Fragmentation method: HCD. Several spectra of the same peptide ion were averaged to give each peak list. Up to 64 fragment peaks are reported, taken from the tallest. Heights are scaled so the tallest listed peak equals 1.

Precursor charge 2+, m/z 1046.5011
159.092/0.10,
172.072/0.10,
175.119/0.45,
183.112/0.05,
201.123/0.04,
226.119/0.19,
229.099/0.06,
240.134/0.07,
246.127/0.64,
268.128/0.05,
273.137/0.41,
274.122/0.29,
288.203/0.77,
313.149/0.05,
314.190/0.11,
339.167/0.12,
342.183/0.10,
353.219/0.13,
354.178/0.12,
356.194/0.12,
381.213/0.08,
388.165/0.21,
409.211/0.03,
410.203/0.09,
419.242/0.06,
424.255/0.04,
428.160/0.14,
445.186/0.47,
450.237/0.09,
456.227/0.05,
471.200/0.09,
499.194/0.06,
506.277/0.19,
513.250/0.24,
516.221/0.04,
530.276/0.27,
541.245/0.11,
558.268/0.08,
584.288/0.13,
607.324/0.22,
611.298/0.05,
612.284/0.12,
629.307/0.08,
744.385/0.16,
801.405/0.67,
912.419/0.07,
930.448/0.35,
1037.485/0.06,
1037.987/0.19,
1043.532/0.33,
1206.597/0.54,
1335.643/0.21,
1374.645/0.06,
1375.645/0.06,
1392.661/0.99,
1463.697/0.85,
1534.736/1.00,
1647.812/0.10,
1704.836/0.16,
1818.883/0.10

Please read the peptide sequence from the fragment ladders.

The 2+ precursor ion, m/z 1046.5011, has neutral mass 2090.988 Da.

y fragments, read from the C-terminus, starting with one water and one proton (19.018):
y1 175.119: +156.101 = R
y2 288.203: +113.084 = L/I
y3 419.242: +131.039 = M
y4 506.277: +87.035 = S
y5 607.324: +101.047 = T
y6 744.385: +137.061 = H
y7 801.405: +57.020 = G
y8 930.448: +129.043 = E
y9 1043.532: +113.084 = L/I
y10 1206.597: +163.065 = Y
y11 1335.643: +129.046 = E
y12 1392.661: +57.018 = G
y13 1463.697: +71.036 = A
y14 1534.736: +71.039 = A
y15 1647.812: +113.076 = L/I
y16 1704.836: +57.024 = G
y17 1818.883: +114.047 = N
Whole peptide (MH+) minus the last y ion: 273.11 = possibly S + W (order not shown)

b fragments, read from the N-terminus, starting with one proton (1.007):
b2 274.122: +273.115 = possibly S + W (order not shown)
b3 388.165: +114.043 = N
b4 445.186: +57.021 = G
b5 558.268: +113.082 = L/I
b6 629.307: +71.039 = A

From these steps alone: (273.115 Da)NGLAAGEYLEGHTSMLR. Each L may be isoleucine.

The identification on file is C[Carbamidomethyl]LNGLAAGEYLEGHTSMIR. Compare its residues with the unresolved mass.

C[Carbamidomethyl]L weighs 273.115, for the gap of 273.115.
The peptide's calculated mass is 2090.988 Da.

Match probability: 0.99
Marked peaks: 172.072: internal NG | 175.119: y1 | 246.127: a2 | 274.122: b2 | 288.203: y2 | 356.194: internal NGLA | 388.165: b3 | 419.242: y3 | 428.160: b4-NH3 | 445.186: b4 | 506.277: y4 | 530.276: a5 | 541.245: b5-NH3 | 558.268: b5 | 607.324: y5 | 611.298: b6-H2O | 612.284: b6-NH3 | 629.307: b6 | 744.385: y6 | 801.405: y7 | 930.448: y8 | 1037.987: parent-NH3++ | 1043.532: y9 | 1206.597: y10 | 1335.643: y11 | 1374.645: y12-H2O | 1375.645: y12-NH3 | 1392.661: y12 | 1463.697: y13 | 1534.736: y14 | 1647.812: y15 | 1704.836: y16 | 1818.883: y17